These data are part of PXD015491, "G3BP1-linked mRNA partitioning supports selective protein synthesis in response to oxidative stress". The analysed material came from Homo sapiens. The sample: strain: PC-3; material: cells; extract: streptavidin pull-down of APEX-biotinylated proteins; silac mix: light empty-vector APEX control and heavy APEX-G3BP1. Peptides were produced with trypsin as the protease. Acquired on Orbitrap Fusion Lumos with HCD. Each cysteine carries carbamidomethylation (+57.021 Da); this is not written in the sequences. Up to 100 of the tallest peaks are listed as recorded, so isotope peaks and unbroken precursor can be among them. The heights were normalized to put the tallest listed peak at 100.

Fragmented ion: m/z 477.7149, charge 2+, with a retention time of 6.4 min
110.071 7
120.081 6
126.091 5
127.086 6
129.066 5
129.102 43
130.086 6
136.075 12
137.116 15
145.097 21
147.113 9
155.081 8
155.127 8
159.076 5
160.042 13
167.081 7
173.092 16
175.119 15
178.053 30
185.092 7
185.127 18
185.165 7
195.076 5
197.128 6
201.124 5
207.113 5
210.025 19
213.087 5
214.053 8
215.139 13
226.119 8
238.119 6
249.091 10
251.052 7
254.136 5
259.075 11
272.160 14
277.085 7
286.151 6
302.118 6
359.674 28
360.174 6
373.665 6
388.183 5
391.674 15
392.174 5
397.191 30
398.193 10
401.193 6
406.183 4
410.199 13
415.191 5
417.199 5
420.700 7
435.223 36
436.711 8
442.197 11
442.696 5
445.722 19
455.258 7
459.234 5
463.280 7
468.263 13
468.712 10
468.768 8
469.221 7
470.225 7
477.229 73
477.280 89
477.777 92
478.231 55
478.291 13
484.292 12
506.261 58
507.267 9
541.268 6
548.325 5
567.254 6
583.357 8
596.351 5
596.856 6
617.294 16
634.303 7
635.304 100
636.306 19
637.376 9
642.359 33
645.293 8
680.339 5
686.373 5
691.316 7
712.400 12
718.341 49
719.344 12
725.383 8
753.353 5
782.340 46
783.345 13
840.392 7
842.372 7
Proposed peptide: ATM[Oxidation]EAYSR[Label:13C(6)15N(4)], probability 99%
Mods: oxidation on M3 and a heavy SILAC label on R8; Monoisotopic mass: 953.4152 Da; Mass error: +0.0 ppm; Share of listed intensity explained: 36%; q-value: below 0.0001; Protein match: Annexin A7 (ANXA7, P20073); Residues: 378-385; Stretches of unproven order: none
Annotated peaks:
635.304 y5
506.261 y4
718.341 y6-CH4SO
782.340 y6
435.223 y3
359.674 y6-CH4SO²⁺
145.097 a2
636.306 y5 iso1
185.127 y1
173.092 b2
617.294 y5-H2O
391.674 y6²⁺
272.160 y2
783.345 y6 iso1
410.199 y7-CH4SO²⁺
136.075 imm(Y)
719.344 y6-CH4SO iso1
442.197 y7²⁺
468.712 p-H2O²⁺
507.267 y4 iso1
155.081 b2-H2O
360.174 y6-CH4SO²⁺ iso1
302.118 b3-H2O
392.174 y6²⁺ iso1
442.696 y7²⁺ iso1